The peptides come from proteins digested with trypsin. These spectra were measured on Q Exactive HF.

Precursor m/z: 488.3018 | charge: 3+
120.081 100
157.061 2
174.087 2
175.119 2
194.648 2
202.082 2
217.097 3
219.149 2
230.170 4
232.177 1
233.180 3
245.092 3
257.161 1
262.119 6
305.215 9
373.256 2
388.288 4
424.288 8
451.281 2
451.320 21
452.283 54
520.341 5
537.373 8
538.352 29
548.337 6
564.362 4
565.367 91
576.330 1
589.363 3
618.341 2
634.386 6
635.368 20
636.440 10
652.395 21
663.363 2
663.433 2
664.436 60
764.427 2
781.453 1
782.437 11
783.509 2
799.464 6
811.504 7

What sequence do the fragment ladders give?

The precursor sits at m/z 488.3018 with charge 3+, so the neutral mass is 1461.884 Da.

y series, C-terminal end first, starting from the mass of water plus a proton (19.018):
y1 451.320: +432.302 = K(+304.21)
y2 538.352: +87.032 = S
y3 652.395: +114.043 = N
y4 799.464: +147.069 = F
Delta (MH+ - last y): 663.43 = a gap, not read here

The b series goes from the N-terminus, and its starting value is a proton (1.007):
b1 452.283: +451.276 = F with the terminal +304.21
b2 565.367: +113.084 = L/I
b3 664.436: +99.069 = V
b4 811.504: +147.068 = F
MH+ - H2O - last b ion: 633.38 = a gap, not read here

With a calculated mass of 1461.884 Da, [TMTpro]-FLVFNSK[TMTpro] is the matched peptide. These steps cannot tell L from I.

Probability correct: 99%
Peak annotations: 120.08 is imm(F), 565.37 is b2, 664.44 is b3, 452.28 is b1, 538.35 is y2, 451.32 is y1, 652.40 is y3, 635.37 is y3-NH3, 782.44 is y4-NH3, 636.44 is a3, 305.22 is tag ion, 537.37 is a2, 424.29 is a1, 811.50 is b4, 799.46 is y4, 262.12 is int. FN, 634.39 is y3-H2O, 520.34 is y2-H2O, 783.51 is a4, 174.09 is int. NS-CO, 202.08 is int. NS, 781.45 is y4-H2O